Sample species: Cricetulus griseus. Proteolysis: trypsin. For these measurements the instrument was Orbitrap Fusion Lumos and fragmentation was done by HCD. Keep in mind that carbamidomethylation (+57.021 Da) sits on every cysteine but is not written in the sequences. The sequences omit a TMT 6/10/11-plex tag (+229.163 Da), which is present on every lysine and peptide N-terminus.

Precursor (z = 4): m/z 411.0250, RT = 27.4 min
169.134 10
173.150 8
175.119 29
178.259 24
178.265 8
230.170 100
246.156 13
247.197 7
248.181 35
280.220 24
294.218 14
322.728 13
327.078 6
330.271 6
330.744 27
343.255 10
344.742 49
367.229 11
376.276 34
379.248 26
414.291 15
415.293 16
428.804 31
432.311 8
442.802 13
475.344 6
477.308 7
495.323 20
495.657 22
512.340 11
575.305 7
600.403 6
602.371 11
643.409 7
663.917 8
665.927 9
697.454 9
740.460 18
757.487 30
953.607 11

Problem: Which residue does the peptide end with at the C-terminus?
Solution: Arginine (R)

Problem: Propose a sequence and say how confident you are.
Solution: KTPVPGKAR (secure)

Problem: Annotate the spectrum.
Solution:
ion	m/z
intact tag	230.170
b2++	344.742
y5	757.487
y1	175.119
y5++	379.248
y5-NH3	740.460
b1++	294.218
b4++	442.802
y2	246.156
internal-PGK	512.340
y7	953.607
y7++	477.308
y4-NH3	643.409

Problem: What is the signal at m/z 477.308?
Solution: Identity of m/z 477.308: y7++ - the last 7 residues (PVPGKAR), charge 2+.

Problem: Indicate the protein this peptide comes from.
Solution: small monomeric GTPase (Rap1b, G3GY22), residues 168 to 176.